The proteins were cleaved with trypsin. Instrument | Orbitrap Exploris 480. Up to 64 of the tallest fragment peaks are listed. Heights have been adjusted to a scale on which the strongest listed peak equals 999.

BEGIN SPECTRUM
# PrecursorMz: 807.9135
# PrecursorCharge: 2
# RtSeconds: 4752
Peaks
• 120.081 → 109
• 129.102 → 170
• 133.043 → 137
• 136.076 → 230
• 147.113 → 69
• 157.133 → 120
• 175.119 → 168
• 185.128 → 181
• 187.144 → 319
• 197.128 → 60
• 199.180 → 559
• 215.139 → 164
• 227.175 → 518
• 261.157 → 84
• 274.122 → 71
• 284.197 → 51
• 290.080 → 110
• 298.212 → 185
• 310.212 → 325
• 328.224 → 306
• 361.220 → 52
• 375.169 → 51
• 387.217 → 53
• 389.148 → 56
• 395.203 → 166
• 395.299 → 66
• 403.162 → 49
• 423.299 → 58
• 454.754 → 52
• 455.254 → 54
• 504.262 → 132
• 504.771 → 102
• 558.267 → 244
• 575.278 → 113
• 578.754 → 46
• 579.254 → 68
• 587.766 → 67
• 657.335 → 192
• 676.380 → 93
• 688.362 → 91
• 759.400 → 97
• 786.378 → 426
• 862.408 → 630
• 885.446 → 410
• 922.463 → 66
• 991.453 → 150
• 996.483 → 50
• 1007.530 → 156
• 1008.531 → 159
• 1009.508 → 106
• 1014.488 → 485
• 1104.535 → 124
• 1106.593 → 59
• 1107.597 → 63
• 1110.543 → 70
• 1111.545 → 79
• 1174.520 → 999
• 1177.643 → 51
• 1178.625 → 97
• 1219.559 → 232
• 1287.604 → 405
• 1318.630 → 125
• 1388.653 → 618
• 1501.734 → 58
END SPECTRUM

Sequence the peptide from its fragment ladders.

Taking the precursor at m/z 807.9135 with its charge of 2+, we get a neutral mass of 1613.812 Da.

Series: y; read from: C-terminus; start: water plus a proton (19.018):
y1 175.119: +156.101 = R
y3 395.203: +220.084 = maybe G + Y; order not shown
y4 558.267: +163.064 = Y
y5 657.335: +99.068 = V
y6 786.378: +129.043 = E
y7 885.446: +99.068 = V
y8 1014.488: +129.042 = E
y9 1174.520: +160.032 = C(+57.02)
y10 1287.604: +113.084 = L/I
y11 1388.653: +101.049 = T
y12 1501.734: +113.081 = L/I
Last y ion to whole peptide (MH+): 113.09 = L/I

b ladder as read from the N-terminus, with a proton (1.007) as the base:
b2 227.175: +226.168 = a gap consistent with L/I + L/I
b3 328.224: +101.049 = T

These singly charged ions give only part of the sequence: LLTLC[Carbamidomethyl]EVEVY[220.084]R. I and L are not distinguished.

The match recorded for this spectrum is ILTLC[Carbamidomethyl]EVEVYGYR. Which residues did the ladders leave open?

220.084: GY, 220.085 by calculation
Its calculated mass is 1613.812 Da, and the precursor gives 1613.812.

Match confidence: confident, 99%
Assignments:
- immonium C(cam), 133.04
- immonium Y, 136.08
- y1, 175.12
- internal LT-CO, 187.14
- internal LT-H2O, 197.13
- a2, 199.18
- internal LT, 215.14
- b2, 227.18
- internal LC[Carbamidomethyl], 274.12
- internal C[Carbamidomethyl]E, 290.08
- b3-H2O, 310.21
- b3, 328.22
- internal TLC[Carbamidomethyl], 375.17
- internal C[Carbamidomethyl]EV, 389.15
- y3, 395.20
- internal LC[Carbamidomethyl]E, 403.16
- b4-H2O, 423.30
- y4, 558.27
- y9-H2O²⁺, 578.75
- y9-NH3²⁺, 579.25
- y9²⁺, 587.77
- y5, 657.34
- y6, 786.38
- y7, 885.45
- y8-H2O, 996.48
- y8, 1014.49
- y9, 1174.52
- y10, 1287.60
- y11, 1388.65
- y12, 1501.73